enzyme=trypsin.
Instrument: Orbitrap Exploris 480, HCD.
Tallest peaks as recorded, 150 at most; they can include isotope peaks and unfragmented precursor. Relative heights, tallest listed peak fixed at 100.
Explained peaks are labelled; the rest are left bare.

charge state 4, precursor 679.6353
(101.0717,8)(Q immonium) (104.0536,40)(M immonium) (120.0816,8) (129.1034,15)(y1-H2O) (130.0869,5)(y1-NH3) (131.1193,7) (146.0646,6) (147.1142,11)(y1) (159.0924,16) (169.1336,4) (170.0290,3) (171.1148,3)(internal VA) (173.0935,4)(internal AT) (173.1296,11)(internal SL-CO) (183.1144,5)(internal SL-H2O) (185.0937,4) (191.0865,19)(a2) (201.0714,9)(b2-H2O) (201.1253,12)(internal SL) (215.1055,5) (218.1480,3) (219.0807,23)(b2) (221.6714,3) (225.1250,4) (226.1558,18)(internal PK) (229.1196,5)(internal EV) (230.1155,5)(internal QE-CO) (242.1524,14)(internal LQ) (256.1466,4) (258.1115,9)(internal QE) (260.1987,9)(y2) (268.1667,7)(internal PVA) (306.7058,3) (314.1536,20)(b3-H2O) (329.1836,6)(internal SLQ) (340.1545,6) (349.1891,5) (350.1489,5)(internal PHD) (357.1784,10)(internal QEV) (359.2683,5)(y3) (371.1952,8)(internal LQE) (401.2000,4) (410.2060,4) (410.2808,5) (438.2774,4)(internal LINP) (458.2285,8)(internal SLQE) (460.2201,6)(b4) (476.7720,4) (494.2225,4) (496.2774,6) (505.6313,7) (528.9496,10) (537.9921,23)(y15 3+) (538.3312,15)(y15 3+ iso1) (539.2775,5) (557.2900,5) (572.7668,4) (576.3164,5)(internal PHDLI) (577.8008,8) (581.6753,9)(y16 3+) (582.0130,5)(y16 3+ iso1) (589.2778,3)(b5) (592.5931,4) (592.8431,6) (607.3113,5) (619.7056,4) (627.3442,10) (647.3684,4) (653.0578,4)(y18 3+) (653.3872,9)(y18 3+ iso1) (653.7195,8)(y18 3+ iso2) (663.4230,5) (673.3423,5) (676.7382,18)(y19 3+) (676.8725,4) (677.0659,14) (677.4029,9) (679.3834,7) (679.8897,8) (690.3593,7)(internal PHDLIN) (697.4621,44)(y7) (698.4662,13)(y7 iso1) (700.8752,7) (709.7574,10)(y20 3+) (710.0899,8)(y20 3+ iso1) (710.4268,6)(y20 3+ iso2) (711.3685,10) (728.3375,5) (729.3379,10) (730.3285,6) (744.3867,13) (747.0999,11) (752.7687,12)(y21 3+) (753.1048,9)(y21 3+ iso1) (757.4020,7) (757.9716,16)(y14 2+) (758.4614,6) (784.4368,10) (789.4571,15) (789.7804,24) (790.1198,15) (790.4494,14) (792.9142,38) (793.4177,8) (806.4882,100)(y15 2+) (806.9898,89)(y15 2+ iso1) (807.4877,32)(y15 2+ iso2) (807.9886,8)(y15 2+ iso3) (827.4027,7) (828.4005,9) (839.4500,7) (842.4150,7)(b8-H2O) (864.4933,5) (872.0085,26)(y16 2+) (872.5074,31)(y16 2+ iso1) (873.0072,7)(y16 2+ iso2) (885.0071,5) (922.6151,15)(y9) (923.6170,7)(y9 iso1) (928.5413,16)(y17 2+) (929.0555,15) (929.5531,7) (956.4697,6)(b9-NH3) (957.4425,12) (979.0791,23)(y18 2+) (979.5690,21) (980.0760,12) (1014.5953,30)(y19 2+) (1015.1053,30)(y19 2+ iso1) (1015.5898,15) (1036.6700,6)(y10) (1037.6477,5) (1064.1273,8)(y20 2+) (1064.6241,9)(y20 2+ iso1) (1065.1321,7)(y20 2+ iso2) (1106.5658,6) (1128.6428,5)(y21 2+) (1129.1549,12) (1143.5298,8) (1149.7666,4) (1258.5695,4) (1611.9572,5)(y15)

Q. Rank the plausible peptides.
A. {"MSLQEVATLMPHDLINPKPVAAVLK": "confident"}

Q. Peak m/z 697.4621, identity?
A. It is y7 at m/z 697.4621: the last 7 residues (PVAAVLK), charge 1+.

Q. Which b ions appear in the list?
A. b2, b4 and b5.

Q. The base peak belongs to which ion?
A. m/z: 806.4882 | Ion: y15 2+ | Description: the last 15 residues (PHDLINPKPVAAVLK), charge 2+

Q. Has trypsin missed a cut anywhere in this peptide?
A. No missed sites.